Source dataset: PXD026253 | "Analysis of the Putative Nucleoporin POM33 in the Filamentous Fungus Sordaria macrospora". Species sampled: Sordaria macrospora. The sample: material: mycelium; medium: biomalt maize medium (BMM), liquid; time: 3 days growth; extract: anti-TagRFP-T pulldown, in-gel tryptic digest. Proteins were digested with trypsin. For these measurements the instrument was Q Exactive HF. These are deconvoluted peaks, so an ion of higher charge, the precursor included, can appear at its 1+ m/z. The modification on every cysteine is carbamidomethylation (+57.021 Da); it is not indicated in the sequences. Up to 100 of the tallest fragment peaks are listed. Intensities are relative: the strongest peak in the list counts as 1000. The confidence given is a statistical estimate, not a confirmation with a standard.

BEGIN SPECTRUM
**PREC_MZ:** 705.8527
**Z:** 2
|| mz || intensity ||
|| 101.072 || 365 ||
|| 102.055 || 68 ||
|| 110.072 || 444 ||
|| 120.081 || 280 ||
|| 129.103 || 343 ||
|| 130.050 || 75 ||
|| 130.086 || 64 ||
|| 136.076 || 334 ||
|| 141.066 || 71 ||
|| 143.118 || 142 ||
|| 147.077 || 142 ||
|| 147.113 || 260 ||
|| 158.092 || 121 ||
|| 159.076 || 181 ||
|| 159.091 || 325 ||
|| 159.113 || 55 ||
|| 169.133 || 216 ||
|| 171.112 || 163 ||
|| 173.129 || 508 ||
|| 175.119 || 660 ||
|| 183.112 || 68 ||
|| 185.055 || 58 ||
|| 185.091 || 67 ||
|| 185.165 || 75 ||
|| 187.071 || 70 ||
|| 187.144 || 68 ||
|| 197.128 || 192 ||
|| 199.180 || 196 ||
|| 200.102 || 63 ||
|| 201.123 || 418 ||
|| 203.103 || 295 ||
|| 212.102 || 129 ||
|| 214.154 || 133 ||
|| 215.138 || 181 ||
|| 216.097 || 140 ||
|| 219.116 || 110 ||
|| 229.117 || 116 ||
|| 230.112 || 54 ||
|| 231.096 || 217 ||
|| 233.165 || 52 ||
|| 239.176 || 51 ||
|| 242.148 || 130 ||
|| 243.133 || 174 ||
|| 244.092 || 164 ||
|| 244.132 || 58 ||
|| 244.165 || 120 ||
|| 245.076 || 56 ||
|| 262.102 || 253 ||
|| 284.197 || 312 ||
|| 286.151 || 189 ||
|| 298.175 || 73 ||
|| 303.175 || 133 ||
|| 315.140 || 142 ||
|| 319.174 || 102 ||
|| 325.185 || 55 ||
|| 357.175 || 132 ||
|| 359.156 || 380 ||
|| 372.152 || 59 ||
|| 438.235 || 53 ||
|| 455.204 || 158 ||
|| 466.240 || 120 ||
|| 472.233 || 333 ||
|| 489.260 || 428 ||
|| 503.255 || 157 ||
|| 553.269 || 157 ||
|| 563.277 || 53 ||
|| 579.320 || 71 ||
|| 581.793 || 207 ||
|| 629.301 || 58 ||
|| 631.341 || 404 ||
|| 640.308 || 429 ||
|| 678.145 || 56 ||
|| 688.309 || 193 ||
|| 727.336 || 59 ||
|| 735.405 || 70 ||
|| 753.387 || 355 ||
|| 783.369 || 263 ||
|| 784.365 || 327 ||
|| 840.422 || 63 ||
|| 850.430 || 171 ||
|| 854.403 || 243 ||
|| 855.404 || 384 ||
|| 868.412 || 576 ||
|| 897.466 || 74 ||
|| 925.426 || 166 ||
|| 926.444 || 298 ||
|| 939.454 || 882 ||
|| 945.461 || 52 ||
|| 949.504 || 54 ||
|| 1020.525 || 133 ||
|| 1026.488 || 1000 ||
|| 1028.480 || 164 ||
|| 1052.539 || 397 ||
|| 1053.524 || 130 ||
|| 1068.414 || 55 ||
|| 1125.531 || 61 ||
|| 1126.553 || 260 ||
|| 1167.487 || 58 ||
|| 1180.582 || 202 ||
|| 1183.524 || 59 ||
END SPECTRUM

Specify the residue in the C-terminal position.
Arginine, R.

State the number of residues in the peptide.
A total of 13 residues.

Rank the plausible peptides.
TEQLADLSAYGSR, highly likely, 90%

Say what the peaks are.
y1 = 175.119 | y3 = 319.174 | y5 = 553.269 | y6 = 640.308 | y7 = 753.387 | y8 = 868.412 | y9 = 939.454 | y10 = 1052.539 | y11 = 1180.582 | b2 = 231.096 | b3 = 359.156 | b4 = 472.233 | y1-NH3 = 158.092 | y11-H2O^2 = 581.793 | b8-H2O = 840.422 | a2 = 203.103 | imm. Q = 101.072 | imm. E = 102.055 | imm. Y = 136.076

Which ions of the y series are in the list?
y1, y3, y5, y6, y7, y8, y9, y10 and y11.

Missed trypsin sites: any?
Zero.

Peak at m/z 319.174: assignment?
m/z 319.174 is due to y3, that is, the last 3 residues (GSR), charge 1+.

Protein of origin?
Histidine biosynthesis trifunctional protein (SMACR_02870, A0A8S8ZWA6), residues 90 to 102.